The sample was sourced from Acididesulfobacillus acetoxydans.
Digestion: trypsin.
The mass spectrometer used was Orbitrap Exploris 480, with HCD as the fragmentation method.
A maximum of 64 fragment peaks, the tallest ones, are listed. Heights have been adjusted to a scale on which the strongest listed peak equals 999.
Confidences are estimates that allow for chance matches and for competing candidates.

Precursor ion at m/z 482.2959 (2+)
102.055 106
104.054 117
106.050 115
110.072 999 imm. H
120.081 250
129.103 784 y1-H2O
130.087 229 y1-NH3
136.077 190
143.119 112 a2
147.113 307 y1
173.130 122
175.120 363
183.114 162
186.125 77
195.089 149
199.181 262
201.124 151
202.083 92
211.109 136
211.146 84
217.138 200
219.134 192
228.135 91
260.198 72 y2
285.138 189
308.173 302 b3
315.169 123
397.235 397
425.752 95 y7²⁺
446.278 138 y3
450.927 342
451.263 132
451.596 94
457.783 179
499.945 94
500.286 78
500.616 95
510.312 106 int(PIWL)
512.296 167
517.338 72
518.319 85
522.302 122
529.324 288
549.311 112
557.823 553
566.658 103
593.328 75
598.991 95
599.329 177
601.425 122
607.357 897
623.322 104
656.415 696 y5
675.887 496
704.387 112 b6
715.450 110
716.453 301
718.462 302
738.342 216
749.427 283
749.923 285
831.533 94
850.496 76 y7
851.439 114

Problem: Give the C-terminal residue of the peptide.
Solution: That is lysine (K).

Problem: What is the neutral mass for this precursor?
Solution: (m/z − 1.00728) × 2 = 962.577 Da.

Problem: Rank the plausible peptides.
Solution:
* IGHPIWLK	99%

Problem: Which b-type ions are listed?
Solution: b3 and b6.

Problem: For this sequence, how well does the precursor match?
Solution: The calculated m/z equals 482.2924; accordingly, the error equals +7.3 ppm.

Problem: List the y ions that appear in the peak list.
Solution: y1, y2, y3, y5 and y7.